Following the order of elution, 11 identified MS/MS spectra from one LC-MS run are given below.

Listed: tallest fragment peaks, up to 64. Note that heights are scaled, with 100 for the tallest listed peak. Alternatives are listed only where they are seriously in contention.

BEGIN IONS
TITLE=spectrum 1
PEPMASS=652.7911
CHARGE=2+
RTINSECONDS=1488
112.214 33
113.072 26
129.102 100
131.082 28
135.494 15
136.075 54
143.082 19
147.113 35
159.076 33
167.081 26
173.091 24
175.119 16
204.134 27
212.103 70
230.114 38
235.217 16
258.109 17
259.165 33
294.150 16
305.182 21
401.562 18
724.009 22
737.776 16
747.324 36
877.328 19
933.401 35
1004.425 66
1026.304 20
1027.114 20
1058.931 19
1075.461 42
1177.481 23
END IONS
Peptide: ASAAAADSFGETGK plus a sodium ion in place of a proton (+21.982 Da), site not determined (prob. 0.90)
Annotation:
129.102	y1-H2O
131.082	a2
143.082	int(AA)
147.113	y1
159.076	b2
204.134	y2
212.103	b3-H2O
230.114	b3
258.109	int(AAD)
305.182	y3
747.324	y7
933.401	y9
1004.425	y10
1075.461	y11

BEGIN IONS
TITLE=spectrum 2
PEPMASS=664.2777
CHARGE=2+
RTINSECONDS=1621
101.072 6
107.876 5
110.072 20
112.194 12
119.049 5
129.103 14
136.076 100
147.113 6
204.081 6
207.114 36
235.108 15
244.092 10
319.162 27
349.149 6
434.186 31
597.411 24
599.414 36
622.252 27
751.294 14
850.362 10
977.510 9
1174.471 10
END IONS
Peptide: YANEVEGMN(deam)GDK (prob. 0.99)
Chemical formula: C54H82N14O23S
Precursor error: +0.8 ppm
Annotation:
129.103	y1-H2O
136.076	imm(Y)
147.113	y1
207.114	a2
235.108	b2
244.092	int(NE)
319.162	y3
349.149	b3
434.186	y4
622.252	y6
751.294	y7
850.362	y8

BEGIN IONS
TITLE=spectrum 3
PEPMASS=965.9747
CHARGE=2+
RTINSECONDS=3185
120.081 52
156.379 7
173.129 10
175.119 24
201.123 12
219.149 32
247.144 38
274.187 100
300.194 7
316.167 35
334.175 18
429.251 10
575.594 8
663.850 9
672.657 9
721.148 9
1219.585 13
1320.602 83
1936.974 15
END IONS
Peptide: FVSLVTGM(ox)QENTFADVR at M+1 (prob. 0.90)
Chemical formula: C84H132N22O28S
Annotation:
120.081	imm(F)
173.129	int(SL-CO)
175.119	y1
201.123	int(SL)
219.149	a2
247.144	b2
274.187	y2
300.194	int(VSL)
316.167	b3-H2O
334.175	b3
429.251	b4-H2O

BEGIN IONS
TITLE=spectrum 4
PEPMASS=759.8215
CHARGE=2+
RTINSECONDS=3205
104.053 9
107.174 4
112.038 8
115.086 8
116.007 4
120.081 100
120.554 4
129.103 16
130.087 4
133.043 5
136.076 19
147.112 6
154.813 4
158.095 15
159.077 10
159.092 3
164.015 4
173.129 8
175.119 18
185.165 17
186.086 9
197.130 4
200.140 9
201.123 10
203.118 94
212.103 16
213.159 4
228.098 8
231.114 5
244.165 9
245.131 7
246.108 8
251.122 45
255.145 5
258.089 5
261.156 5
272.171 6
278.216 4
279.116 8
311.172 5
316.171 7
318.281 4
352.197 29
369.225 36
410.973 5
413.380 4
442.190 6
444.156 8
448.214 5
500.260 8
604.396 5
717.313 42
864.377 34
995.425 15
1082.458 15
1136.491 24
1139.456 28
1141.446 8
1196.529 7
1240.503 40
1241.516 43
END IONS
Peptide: FMTGSMFGC(cam)MPPR (prob. 0.99)
Chemical formula: C65H99N17O17S4
Precursor error: -0.2 ppm
Cleavage: one end was not made by the enzyme
Annotation:
104.053	imm(M)
120.081	imm(F)
133.043	imm(C(cam))
158.095	y1-NH3
159.077	int(TG)
175.119	y1
228.098	int(TGS-H2O)
246.108	int(TGS)
251.122	a2
255.145	y2-NH3
272.171	y2
279.116	b2
352.197	y3-NH3
369.225	y3
500.260	y4
717.313	y6
864.377	y7
995.425	y8
1082.458	y9
1240.503	y11
1241.516	y11 isotope

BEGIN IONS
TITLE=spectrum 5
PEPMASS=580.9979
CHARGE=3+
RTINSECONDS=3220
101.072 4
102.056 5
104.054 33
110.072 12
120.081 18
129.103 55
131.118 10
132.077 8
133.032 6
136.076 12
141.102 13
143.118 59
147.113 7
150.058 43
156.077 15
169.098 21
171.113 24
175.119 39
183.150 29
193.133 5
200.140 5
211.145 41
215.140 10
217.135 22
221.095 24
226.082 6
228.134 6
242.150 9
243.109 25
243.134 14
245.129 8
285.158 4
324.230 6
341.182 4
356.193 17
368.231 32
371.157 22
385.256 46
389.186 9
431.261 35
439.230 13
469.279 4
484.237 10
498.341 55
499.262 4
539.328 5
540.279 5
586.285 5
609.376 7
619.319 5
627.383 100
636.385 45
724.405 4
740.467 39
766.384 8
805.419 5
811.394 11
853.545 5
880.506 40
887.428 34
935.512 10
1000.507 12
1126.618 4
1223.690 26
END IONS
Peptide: GLMSKPTGDIIELPIR at M+1 (prob. 0.99)
Chemical formula: C77H134N20O23S
Annotation:
102.056	imm(E)
104.054	imm(M)
143.118	a2
171.113	b2
175.119	y1
183.150	int(LP-CO)
193.133	y3^2
211.145	int(LP)
215.140	int(IE-CO)
243.134	int(IE)
324.230	int(LPI)
368.231	y3-NH3
371.157	int(PTGD)
385.256	y3
389.186	b4
484.237	int(PTGDI)
498.341	y4
609.376	y5-H2O
627.383	y5
740.467	y6
853.545	y7
887.428	b9
1000.507	b10
1223.690	y11

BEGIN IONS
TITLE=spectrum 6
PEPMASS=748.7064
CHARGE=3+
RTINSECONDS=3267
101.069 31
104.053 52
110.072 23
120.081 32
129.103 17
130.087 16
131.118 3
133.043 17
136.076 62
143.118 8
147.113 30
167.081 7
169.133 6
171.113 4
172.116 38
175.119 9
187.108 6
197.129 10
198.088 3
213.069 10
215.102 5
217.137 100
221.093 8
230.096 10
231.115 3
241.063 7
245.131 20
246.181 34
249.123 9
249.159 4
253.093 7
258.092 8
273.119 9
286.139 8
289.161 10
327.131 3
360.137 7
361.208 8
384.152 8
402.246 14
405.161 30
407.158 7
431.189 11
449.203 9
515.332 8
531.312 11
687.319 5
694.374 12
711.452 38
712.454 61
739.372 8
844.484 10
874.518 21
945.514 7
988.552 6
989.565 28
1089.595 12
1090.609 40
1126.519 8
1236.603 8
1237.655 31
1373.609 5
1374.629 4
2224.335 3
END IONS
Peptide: MLQSQGLLHDTYYYGIDVK (prob. 0.90)
Chemical formula: C102H154N24O31S
Precursor error: +1.8 ppm
Cleavage: one end was not made by the enzyme
Annotation:
101.069	imm(Q)
104.053	imm(M)
110.072	imm(H)
129.103	y1-H2O
130.087	y1-NH3
136.076	imm(Y)
147.113	y1
217.137	a2
245.131	b2
246.181	y2
273.119	int(SQG)
286.139	int(GID)
361.208	y3
384.152	int(YYG)
449.203	int(YGID)
531.312	y5
687.319	y11^2
694.374	y6

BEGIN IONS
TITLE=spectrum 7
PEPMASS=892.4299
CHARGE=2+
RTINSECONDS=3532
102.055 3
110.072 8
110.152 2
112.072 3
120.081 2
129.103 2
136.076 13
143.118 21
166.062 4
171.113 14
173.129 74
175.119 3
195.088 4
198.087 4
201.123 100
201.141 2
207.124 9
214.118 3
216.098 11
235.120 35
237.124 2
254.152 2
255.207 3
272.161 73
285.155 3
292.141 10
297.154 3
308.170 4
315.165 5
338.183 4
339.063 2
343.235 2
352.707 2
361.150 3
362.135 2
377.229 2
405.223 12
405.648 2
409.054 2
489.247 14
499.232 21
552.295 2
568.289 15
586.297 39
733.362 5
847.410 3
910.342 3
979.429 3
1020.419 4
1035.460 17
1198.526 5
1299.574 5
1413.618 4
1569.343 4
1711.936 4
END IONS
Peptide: SIAVNTYGMNFPHGLY (prob. 0.99)
Chemical formula: C82H118N20O23S
Precursor error: +3.0 ppm
Cleavage: one end was not made by the enzyme
Annotation:
110.072	imm(H)
120.081	imm(F)
136.076	imm(Y)
143.118	int(AV-CO)
171.113	int(AV)
173.129	a2
195.088	int(HG)
198.087	int(NT-H2O)
201.123	b2
207.124	int(PH-CO)
214.118	int(VN)
216.098	int(NT)
235.120	int(PH)
254.152	b3-H2O
272.161	b3
285.155	int(AVN)
292.141	int(PHG)
297.154	int(VNT-H2O)
308.170	int(HGL)
315.165	int(VNT)
405.223	int(PHGL)
489.247	y4
586.297	y5
733.362	y6
847.410	y7
1035.460	y9
1198.526	y10
1299.574	y11
1413.618	y12

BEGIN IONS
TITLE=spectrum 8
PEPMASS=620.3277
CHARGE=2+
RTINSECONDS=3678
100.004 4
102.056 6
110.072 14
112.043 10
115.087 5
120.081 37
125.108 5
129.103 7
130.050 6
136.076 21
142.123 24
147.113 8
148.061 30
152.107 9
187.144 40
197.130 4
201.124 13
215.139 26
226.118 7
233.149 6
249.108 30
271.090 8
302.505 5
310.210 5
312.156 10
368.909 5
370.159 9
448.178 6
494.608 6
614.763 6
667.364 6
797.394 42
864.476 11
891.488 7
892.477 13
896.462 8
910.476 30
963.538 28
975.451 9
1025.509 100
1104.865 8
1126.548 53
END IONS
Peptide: LTDLTNIVVTE with a sodium ion in place of a proton (+21.982 Da) (unlocalised) (prob. 0.90)
Annotation:
187.144	a2
197.130	b2-H2O
201.124	int(VT)
215.139	b2
271.090	y2
312.156	b3-H2O
370.159	y3
797.394	y7
892.477	y8-H2O
910.476	y8
1025.509	y9
1126.548	y10

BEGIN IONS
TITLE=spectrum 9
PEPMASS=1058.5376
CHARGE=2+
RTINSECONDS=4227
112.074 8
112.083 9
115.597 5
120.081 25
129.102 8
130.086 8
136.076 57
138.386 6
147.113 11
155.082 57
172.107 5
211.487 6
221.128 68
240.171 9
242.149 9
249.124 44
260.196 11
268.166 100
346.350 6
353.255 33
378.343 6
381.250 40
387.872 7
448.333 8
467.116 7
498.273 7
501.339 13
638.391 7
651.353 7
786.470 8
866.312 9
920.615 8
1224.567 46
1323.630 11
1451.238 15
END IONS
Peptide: TFYPGLLVGFDSSDDAAVIK at M+1 (prob. 0.85); or something else (prob. 0.15)
Chemical formula: C98H147N21O31
Annotation:
120.081	imm(F)
129.102	y1-H2O
130.086	y1-NH3
136.076	imm(Y)
147.113	y1
155.082	int(PG)
221.128	a2
242.149	int(AAV)
249.124	b2
260.196	y2
268.166	int(PGL)
381.250	int(PGLL)
501.339	y5
1224.567	y12
1323.630	y13

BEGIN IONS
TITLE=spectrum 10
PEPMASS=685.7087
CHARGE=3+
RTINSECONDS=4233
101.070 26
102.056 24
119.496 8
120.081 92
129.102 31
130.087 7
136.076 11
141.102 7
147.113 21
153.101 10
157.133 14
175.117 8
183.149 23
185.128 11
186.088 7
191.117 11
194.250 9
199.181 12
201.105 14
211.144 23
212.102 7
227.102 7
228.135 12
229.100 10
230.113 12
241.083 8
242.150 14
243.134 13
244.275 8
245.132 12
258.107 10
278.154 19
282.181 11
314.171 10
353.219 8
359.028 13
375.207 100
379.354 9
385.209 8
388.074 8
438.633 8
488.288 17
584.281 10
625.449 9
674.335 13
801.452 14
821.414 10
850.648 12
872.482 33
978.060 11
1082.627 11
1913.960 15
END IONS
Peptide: AGTQLMLQEPLAALELPMK at M+1 (prob. 0.90)
Chemical formula: C91H156N22O27S2
Annotation:
101.070	a2
102.056	imm(E)
129.102	y1-H2O
130.087	y1-NH3
147.113	y1
212.102	b3-H2O
230.113	b3
278.154	y2
282.181	int(PLA)
314.171	int(ALE)
353.219	int(PLAA)
375.207	y3
385.209	int(AALE)
488.288	y4
584.281	b6-H2O
801.452	y7
872.482	y8
1082.627	y10

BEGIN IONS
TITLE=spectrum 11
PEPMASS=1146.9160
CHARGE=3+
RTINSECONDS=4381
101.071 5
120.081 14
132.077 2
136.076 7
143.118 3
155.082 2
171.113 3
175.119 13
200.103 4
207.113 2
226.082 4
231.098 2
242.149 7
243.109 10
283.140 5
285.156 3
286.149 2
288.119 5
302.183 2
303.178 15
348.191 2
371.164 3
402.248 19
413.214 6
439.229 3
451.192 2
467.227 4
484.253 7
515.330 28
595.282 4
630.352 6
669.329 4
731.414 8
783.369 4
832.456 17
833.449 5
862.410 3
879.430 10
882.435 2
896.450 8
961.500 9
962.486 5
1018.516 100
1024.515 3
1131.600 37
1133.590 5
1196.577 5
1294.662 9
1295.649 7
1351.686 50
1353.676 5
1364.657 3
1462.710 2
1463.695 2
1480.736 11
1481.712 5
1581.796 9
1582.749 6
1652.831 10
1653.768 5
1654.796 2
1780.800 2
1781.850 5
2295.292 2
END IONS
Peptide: LNQASTNAQNGISFIQVAESYLQETTDVIQR (prob. 0.85); or something else (prob. 0.15)
Chemical formula: C147H236N42O53
Precursor error: +5.8 ppm
Cleavage: one end was not made by the enzyme
Annotation:
101.071	imm(Q)
120.081	imm(F)
136.076	imm(Y)
175.119	y1
285.156	int(NGI)
286.149	y2-NH3
288.119	int(AES)
303.178	y2
348.191	int(ISF)
413.214	int(QNGI)
515.330	y4
630.352	y5
731.414	y6
783.369	b8-NH3
832.456	y7
961.500	y8
1581.796	y13
1652.831	y14
1654.796	y30-NH3^2

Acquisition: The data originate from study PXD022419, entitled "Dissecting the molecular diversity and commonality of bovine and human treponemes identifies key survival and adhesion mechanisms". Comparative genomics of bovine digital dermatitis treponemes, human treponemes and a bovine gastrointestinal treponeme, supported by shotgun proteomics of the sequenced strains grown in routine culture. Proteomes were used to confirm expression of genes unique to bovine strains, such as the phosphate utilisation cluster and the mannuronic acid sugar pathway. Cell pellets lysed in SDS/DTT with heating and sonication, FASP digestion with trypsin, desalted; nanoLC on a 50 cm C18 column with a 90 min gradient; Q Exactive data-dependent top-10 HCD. Sample conditions: organism: Treponema pedis; material: cell pellet. The protease here was trypsin. The instrument in this experiment was Q Exactive.